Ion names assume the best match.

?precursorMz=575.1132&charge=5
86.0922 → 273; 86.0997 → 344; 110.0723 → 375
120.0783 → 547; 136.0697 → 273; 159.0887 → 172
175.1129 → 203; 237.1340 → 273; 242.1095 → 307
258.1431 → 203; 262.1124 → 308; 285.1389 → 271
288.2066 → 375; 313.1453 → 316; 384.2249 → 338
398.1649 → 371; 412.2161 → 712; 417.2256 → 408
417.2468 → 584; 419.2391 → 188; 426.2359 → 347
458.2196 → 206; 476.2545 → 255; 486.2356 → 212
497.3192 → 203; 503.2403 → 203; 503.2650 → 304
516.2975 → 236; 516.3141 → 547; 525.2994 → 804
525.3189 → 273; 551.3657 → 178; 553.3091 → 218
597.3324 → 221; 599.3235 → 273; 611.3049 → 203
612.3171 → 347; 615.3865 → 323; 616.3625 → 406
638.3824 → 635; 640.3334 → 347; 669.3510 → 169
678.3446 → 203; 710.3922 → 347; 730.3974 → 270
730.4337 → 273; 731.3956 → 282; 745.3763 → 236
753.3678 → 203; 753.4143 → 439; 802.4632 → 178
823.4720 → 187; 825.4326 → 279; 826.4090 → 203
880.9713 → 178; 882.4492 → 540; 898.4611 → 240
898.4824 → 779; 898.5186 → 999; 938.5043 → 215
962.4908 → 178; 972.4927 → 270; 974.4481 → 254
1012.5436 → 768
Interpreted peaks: 288.21 y2 +IR, 417.25 y3 +E, 516.31 y4 +V, 615.39 y5 +V, 730.40 y6 +D, 898.48 y8 +PA, 1012.54 y9 +N, 880.97 y15^2, 426.24 b5, 525.30 b6 +V, 638.38 b7 +L, 640.33 y11-NH3^2, 258.14 int. SAV, 398.16 int. NPAD, 611.30 int. PADVVE, 110.07 imm. H, 120.08 imm. F
Call: IPGSAVLIFNVHVIDFHNPADVVEIR, 90%
Formula: C133H207N35O36; Error: -5.1 ppm; Matched intensity: 36%; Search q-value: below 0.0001; From protein: Peptidyl-prolyl cis-trans isomerase FKBP10 (FKBP10, Q96AY3); Residues: 358-383; Protein's organism: Homo sapiens

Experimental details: The sample was obtained from Homo sapiens. The protein sample was treated with trypsin for digestion. Note that the instrument was TripleTOF 5600.